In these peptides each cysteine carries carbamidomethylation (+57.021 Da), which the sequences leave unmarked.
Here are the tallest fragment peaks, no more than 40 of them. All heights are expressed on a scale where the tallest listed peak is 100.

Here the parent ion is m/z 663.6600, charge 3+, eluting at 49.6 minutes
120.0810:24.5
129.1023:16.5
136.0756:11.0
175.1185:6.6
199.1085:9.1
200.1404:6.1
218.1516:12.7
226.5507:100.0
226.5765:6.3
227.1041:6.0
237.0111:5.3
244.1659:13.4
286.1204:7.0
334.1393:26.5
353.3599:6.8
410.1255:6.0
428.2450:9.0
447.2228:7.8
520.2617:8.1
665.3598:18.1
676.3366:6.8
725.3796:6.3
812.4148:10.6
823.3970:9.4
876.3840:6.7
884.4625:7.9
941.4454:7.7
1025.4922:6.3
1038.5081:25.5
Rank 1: TKAM[+15.9949]IDFQPESTGLGSYK
Estimated confidence: 90%
Not ruled out: none found
Modifications: oxidation on M4; Mass error: +1.0 ppm; Bond coverage: 7 of 17; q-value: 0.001; From protein: Transketolase (FOMPIDRAFT_1056926, S8EL82); Residues: 394-411; Neutral mass: 1987.958 Da; Residues the ladder does not order: T1-D6, T12-G15, S16-K18
Explained peaks:
ion	m/z
immonium F	120.0810
y1-H2O	129.1023
immonium Y	136.0756
y3(2+)	199.1085
b6	676.3366
y7	725.3796
y8	812.4148
b7	823.3970
y9	941.4454
y10	1038.5081

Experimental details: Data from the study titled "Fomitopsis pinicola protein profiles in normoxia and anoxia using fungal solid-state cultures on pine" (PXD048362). Sample: Fomitopsis pinicola. Digestion: trypsin. Instrument: Orbitrap Exploris 480.